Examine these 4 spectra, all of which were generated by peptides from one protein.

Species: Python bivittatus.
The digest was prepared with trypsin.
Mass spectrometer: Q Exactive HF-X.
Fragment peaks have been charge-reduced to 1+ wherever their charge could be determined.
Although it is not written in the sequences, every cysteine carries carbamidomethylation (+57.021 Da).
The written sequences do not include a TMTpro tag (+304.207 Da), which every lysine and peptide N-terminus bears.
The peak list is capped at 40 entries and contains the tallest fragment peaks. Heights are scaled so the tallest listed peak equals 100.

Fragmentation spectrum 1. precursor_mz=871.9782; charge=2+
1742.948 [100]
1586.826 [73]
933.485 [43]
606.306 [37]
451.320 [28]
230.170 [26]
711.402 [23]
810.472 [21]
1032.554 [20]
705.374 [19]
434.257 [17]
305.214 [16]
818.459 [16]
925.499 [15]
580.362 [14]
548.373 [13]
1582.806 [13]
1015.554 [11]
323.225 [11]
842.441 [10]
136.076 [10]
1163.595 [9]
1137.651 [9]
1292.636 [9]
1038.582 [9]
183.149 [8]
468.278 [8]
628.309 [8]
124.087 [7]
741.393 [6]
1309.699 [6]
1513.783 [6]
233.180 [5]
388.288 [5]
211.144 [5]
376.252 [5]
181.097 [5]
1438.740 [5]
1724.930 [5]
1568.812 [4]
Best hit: EGDVIDVMEK - 99%
Fragment annotation: 451.32 y1; 580.36 y2; 711.40 y3; 810.47 y4; 925.50 y5; 1038.58 y6; 1137.65 y7; 1309.70 y9; 434.26 b1; 606.31 b3; 705.37 b4; 818.46 b5; 933.49 b6; 1032.55 b7; 1163.60 b8; 1292.64 b9; 1742.95 precursor; 305.21 intact tag

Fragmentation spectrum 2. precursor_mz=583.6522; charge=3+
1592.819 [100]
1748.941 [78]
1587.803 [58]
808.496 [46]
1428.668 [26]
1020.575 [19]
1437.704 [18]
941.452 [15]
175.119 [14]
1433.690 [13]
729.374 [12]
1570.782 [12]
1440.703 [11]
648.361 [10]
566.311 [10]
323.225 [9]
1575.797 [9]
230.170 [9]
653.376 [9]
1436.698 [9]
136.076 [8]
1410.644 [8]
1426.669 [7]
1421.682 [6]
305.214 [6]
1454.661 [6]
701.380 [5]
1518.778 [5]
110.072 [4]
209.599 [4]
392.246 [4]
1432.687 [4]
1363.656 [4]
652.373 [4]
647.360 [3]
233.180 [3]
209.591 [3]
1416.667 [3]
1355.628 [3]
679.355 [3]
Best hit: SSSYPDSNKR - 99%
Fragment annotation: 175.12 y1; 808.50 y4; 1020.58 y6; 679.36 y9++; 392.25 b1; 566.31 b3; 729.37 b4; 941.45 b6; 701.38 a4; 1748.94 precursor; 136.08 immonium Y; 305.21 intact tag

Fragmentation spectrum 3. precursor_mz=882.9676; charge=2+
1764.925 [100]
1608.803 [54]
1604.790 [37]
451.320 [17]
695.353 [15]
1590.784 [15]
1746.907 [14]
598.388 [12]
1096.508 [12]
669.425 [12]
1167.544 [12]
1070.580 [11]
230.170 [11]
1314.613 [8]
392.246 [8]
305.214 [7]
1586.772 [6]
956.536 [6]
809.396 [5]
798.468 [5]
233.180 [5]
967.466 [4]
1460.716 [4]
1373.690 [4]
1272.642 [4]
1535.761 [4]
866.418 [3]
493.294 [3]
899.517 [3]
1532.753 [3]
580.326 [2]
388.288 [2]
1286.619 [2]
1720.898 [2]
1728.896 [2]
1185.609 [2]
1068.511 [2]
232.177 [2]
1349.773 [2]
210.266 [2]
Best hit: STSDNGTEAFK - 99%
Fragment annotation: 451.32 y1; 598.39 y2; 669.43 y3; 798.47 y4; 899.52 y5; 956.54 y6; 1070.58 y7; 1185.61 y8; 1272.64 y9; 1373.69 y10; 392.25 b1; 493.29 b2; 580.33 b3; 695.35 b4; 809.40 b5; 866.42 b6; 967.47 b7; 1096.51 b8; 1167.54 b9; 1314.61 b10; 1068.51 a8; 1286.62 a10; 1764.93 precursor; 305.21 intact tag

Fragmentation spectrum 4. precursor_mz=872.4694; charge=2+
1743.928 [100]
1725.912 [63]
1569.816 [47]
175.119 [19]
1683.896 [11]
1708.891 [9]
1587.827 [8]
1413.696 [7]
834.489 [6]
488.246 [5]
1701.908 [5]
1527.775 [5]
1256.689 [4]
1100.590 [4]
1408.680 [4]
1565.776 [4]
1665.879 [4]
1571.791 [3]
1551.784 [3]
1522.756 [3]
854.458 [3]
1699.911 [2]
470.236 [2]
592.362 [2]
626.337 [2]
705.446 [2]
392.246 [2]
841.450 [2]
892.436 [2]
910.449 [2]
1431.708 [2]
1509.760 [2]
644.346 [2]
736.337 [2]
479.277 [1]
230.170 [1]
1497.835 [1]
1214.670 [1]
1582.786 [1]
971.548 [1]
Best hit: SSILEHERPTDR - 99%
Fragment annotation: 175.12 y1; 488.25 y4; 644.35 y5; 910.45 y7; 392.25 b1; 479.28 b2; 592.36 b3; 705.45 b4; 834.49 b5; 971.55 b6; 1100.59 b7; 1256.69 b8; 1569.82 b11; 470.24 y4-H2O; 626.34 y5-H2O; 892.44 y7-H2O; 1743.93 precursor

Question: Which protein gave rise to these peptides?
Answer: Sorbin and SH3 domain-containing protein 2 isoform X1 (SORBS2, A0A9F5MUI1).

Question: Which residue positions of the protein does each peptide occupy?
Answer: STSDNGTEAFK (472-482), SSILEHERPTDR (534-545), SSSYPDSNKR (876-885), EGDVIDVMEK (1225-1234).

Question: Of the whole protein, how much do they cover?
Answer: Out of 1261 residues, 43; that is 3%.